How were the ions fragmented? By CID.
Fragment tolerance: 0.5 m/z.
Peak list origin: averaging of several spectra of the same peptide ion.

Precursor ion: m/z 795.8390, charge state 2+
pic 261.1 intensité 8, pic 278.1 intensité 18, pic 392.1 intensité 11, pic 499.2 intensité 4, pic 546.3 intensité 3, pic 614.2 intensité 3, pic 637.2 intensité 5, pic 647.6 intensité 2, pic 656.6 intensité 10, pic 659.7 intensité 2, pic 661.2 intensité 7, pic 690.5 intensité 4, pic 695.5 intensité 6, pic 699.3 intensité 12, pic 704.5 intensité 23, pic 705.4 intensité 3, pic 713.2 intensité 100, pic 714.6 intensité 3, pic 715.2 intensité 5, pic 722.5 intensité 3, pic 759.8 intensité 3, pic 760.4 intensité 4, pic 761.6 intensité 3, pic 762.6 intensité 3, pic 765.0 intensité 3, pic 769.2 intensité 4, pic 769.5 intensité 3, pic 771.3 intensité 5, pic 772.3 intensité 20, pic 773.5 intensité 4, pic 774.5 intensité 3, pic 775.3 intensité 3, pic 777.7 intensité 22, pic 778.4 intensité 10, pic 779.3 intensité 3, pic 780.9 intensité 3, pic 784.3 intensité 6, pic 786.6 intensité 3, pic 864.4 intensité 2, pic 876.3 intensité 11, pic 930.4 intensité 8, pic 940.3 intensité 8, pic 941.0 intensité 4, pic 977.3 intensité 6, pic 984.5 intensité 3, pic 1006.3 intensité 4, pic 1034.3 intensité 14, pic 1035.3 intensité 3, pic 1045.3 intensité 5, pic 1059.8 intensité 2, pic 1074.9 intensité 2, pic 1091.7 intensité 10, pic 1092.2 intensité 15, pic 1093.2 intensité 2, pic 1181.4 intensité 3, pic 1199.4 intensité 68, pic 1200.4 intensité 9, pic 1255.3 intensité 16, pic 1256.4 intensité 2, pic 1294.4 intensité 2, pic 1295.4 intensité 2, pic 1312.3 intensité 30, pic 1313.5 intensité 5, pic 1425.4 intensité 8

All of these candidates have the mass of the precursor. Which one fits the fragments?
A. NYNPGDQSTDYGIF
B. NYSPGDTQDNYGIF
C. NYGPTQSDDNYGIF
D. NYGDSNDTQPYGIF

Answer: A, NYNPGDQSTDYGIF.

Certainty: 99%
What each peak is:
  499.2 y4
  614.2 y5
  715.2 y6
  930.4 y8
  1045.3 y9
  1199.4 y11
  278.1 b2
  392.1 b3
  546.3 b5
  661.2 b6
  876.3 b8
  977.3 b9
  1092.2 b10
  1255.3 b11
  1312.3 b12
  1425.4 b13
  784.3 y7-18
  1181.4 y11-18
  771.3 b7-18
  772.3 b7-17
  1294.4 b12-18
  1093.2 b10+i
  1200.4 y11+i
  1256.4 b11+i